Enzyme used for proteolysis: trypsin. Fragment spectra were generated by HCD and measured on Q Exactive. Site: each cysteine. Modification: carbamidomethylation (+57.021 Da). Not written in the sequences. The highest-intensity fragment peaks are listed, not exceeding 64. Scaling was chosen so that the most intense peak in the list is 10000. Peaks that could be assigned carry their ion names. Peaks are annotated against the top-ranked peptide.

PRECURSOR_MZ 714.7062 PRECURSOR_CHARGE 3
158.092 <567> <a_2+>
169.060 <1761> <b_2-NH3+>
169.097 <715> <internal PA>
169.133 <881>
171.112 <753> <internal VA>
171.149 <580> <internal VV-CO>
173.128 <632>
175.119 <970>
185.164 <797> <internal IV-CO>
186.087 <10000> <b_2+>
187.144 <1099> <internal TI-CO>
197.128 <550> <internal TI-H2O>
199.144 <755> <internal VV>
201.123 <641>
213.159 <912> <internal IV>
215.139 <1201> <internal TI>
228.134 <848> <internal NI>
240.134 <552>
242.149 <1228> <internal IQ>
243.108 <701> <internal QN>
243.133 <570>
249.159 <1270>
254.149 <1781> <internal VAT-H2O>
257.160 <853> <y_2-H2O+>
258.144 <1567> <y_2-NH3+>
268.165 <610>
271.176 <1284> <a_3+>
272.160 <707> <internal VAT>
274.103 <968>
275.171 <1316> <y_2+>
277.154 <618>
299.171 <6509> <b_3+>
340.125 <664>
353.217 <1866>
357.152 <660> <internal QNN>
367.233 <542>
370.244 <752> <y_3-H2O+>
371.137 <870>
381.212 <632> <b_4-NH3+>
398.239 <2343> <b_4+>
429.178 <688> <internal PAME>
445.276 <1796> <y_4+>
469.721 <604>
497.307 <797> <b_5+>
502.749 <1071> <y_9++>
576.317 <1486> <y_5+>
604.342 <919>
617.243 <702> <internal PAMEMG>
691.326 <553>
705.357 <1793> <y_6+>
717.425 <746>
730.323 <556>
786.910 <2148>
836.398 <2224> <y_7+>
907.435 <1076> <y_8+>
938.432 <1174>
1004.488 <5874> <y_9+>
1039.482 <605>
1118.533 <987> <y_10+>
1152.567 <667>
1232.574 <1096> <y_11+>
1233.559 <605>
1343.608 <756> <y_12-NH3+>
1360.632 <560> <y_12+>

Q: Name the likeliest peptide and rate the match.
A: ANIVVATIQNNPAMEMGIQK
Confidence: near certain
Also possible: none in contention